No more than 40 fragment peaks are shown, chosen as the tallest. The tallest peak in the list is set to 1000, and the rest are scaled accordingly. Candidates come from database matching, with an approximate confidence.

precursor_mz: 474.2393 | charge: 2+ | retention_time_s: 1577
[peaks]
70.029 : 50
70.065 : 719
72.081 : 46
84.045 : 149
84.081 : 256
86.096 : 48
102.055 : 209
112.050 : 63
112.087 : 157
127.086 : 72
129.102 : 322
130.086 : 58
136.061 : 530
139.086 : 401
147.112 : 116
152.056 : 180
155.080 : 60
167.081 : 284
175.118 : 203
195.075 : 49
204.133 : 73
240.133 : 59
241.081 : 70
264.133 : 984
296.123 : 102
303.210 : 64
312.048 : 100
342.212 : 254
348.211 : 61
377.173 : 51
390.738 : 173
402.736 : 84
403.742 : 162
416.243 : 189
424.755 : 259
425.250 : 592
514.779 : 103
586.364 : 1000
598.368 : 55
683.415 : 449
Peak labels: 175.118 (y1), 303.210 (y2), 586.364 (y5), 683.415 (y6), 342.212 (y6++), 390.738 (y7++), 167.081 (b2-H3PO4), 264.133 (b3-H3PO4), 425.250 (p-H3PO4++), 70.065 (imm P), 72.081 (imm V), 84.081 (imm K-NH3), 112.087 (imm R-NH3)
ID: S[+79.9663]PPPVSKR (secure, 98%)
Modifications: phosphorylation on S1
Share of listed intensity explained: 58%
Bonds covered: 5 of 7
Neutral mass: 946.464 Da

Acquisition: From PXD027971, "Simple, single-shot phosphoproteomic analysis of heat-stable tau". The study's record names Macaca mulatta and Rattus norvegicus. Enzymatic digestion was performed using trypsin. Instrument: Q Exactive.